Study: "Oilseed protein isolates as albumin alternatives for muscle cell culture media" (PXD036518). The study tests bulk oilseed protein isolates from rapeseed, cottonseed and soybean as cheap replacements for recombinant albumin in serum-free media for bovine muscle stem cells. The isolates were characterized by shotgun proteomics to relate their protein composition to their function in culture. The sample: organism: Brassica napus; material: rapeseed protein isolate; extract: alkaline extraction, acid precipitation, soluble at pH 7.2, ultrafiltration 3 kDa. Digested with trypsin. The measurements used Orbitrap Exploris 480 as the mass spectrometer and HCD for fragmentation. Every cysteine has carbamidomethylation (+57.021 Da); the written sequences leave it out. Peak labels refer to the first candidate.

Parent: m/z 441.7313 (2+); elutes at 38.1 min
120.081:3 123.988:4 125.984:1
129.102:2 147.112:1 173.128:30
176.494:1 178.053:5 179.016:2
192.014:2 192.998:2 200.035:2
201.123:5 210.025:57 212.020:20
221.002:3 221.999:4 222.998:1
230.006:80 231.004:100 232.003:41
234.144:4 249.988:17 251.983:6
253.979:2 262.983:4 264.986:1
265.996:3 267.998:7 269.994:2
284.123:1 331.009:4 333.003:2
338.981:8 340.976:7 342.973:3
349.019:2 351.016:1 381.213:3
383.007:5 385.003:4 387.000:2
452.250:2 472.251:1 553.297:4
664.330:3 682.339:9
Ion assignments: 120.081 (Imm-F) | 129.102 (y1-H2O) | 147.112 (y1) | 173.128 (a2) | 201.123 (b2) | 234.144 (y2) | 381.213 (y3) | 452.250 (y4) | 553.297 (y5) | 664.330 (y6-H2O) | 682.339 (y6)
Sequence: SLETAFSK
Conf.: 50%
Other possibilities: LSETAFSK, 40%
Observed mass: 881.448 Da